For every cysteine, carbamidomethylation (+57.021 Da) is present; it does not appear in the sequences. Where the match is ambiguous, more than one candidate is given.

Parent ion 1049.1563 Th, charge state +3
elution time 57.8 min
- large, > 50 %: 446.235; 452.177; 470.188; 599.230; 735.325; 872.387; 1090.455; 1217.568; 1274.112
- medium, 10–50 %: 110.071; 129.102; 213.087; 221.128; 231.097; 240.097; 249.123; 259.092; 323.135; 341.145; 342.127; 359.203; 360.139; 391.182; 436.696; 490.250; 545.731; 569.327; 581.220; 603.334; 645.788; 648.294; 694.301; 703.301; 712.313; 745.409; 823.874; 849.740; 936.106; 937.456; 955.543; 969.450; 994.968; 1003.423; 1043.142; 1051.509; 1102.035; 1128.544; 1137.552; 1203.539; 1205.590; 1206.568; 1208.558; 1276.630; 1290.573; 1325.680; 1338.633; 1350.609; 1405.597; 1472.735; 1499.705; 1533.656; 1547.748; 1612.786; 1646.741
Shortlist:
1. [Gln->pyro-Glu]-QQTEELCATIDKVLQDSLSMHSSDSPSR: 99%
Modifications: cyclisation to pyroglutamate on the N-terminus | Mass error: +4.2 ppm | Protein match: Muscular LMNA-interacting protein (MLIP, Q5VWP3) | Location: 794-821 | Species: Homo sapiens
Interpreted peaks: 446.235: y4 | 1217.568: y22++ | 599.230: b5 | 735.325: y7 | 1090.455: y10 | 872.387: y8 | 452.177: b4-H2O | 470.188: b4 | 1274.112: y23++ | 360.139: internal TEE | 1102.035: y20++ | 712.313: b6 | 341.145: b3 | 581.220: b5-H2O | 994.968: y18++ | 436.696: y8++ | 1290.573: y12 | 1003.423: y9 | 645.788: y12++ | 1338.633: y24++ | 1405.597: y13 | 823.874: y15++ | 937.456: y17++ | 648.294: y6 | 1499.705: b13 | 1533.656: y14 | 259.092: internal EE | 1646.741: y15 | 231.097: internal TE | 1043.142: p-H2O+++ | 1051.509: y19++ | 323.135: b3-H2O | 545.731: y10++ | 1350.609: b24++ | 240.097: b2 | 1612.786: b14 | 110.071: imm(H) | 1208.558: y22-H2O++ | 1203.539: y11 | 359.203: y3 | 703.301: y13++ | 342.127: internal TEE-H2O | 694.301: b6-H2O | 969.450: y26+++ | 213.087: internal TE-H2O

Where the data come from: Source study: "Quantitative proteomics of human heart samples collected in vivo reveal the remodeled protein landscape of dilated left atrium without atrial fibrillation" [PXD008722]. Biological source: Homo sapiens. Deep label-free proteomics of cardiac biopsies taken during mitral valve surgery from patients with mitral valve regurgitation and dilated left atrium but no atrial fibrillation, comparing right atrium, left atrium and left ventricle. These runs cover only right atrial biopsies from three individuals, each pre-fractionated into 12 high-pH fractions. Sample details: material: right atrium biopsy; clinical group: mitral valve regurgitation; fraction: 3. Protease used: trypsin. Tandem mass spectra were obtained on Q Exactive by means of HCD fragmentation.